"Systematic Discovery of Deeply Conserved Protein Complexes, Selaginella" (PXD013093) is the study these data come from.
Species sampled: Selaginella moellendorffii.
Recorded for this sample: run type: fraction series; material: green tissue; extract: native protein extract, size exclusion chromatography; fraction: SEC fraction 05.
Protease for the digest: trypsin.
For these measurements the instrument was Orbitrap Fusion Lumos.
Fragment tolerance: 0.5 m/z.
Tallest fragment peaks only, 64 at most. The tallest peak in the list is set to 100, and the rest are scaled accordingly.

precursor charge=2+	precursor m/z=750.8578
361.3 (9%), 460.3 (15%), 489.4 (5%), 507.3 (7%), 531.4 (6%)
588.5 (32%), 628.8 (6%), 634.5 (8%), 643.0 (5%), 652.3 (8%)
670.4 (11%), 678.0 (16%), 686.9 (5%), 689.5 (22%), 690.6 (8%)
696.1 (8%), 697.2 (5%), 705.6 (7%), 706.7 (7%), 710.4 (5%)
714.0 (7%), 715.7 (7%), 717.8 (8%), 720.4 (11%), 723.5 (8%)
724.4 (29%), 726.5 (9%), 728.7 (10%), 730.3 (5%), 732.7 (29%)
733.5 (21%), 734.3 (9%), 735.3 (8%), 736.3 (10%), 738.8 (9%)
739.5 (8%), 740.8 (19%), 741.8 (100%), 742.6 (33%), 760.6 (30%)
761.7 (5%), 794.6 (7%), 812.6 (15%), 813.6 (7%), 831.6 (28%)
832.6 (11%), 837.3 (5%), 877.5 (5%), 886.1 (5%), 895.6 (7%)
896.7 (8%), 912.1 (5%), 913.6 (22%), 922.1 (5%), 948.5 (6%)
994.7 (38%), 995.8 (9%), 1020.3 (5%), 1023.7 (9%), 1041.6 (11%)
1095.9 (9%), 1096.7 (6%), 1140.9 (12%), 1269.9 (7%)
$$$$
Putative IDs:
1. GASW(+3.99)TYAATGAVEGR: probable
Mods: oxidation to kynurenine on W4 | Calculated monoisotopic mass: 1499.7005 Da | Bond coverage: 9 of 14 | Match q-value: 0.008 | Source protein: Granulins domain-containing protein (SELMODRAFT_139792, D8QMM0) | Residues: 153-167 | Species: Selaginella moellendorffii | Neutral mass: 1499.701 Da | Residues whose order the peaks leave open: G1-T5, G14-R15
Peak annotations: [(361.3, "y3"), (460.3, "y4"), (489.4, "b5-H2O"), (507.3, "b5"), (531.4, "y5"), (588.5, "y6"), (670.4, "b6"), (678.0, "y13-H2O^2"), (689.5, "y7"), (690.6, "y7 13C"), (723.5, "b7-H2O"), (741.8, "precursor-H2O^2"), (760.6, "y8"), (761.7, "y8 13C"), (794.6, "b8-H2O"), (812.6, "b8"), (831.6, "y9"), (832.6, "y9 13C"), (895.6, "b9-H2O"), (913.6, "b9"), (994.7, "y10"), (995.8, "y10 13C"), (1023.7, "b11-H2O"), (1041.6, "b11"), (1269.9, "b13")]